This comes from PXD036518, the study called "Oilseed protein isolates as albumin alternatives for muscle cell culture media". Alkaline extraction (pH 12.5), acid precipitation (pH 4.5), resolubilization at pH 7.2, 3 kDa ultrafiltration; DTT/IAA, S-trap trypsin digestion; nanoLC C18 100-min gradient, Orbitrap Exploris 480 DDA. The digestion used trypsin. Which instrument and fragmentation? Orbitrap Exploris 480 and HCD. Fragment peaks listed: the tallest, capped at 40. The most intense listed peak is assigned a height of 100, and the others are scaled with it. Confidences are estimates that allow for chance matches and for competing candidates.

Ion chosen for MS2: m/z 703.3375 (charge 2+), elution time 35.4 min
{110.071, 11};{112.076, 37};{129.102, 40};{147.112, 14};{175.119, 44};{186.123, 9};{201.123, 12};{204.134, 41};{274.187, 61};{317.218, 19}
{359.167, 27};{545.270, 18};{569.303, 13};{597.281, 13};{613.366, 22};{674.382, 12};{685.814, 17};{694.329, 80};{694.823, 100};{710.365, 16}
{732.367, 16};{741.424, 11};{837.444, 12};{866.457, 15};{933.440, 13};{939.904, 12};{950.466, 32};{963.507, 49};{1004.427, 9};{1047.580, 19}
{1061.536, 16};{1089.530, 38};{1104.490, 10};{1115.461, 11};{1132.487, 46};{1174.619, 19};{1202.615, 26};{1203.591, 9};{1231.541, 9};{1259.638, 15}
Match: none found